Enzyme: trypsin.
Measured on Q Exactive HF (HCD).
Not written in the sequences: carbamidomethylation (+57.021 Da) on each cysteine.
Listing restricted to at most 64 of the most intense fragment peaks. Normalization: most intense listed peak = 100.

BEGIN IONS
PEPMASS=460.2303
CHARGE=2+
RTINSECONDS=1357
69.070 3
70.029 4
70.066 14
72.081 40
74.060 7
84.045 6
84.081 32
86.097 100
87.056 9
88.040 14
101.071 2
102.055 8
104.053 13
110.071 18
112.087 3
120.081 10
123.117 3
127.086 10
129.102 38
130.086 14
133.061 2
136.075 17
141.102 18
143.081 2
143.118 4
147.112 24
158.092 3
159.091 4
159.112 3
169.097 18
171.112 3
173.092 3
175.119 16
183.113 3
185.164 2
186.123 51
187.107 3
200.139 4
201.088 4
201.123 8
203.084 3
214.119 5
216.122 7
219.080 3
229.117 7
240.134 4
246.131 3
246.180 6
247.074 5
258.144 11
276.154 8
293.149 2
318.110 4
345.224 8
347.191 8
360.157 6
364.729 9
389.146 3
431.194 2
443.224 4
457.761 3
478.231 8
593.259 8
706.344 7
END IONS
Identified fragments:
ion	m/z
y1	147.112
y2	276.154
y3	347.191
y4	478.231
y5	593.259
y6	706.344
b2	214.119
y1-H2O	129.102
y1-NH3	130.086
y2-H2O	258.144
a1	87.056
a2	186.123
internal AE-CO	173.092
internal AE	201.088
internal LD-CO	201.123
internal MA	203.084
internal DM-CO	219.080
internal LD	229.117
internal DM	247.074
internal DMA	318.110
internal LDM	360.157
internal LDMA	431.194
Imm-V	72.081
Imm-E-H2O	84.045
Imm-K-NH3	84.081
Imm-L/I	86.097
Imm-D	88.040
Imm-E	102.055
Imm-M	104.053
Rank 1: NVLDMAEK (confidence 0.99)
Modifications: none | Calculated monoisotopic mass: 918.4481 Da | Error: -2.2 ppm | Matched intensity: 67% | Bonds covered: 6 of 7 | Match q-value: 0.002 | Precursor neutral mass: 918.446 Da | Peptide ends: one end was not made by the enzyme | Residues whose order the peaks leave open: N1-V2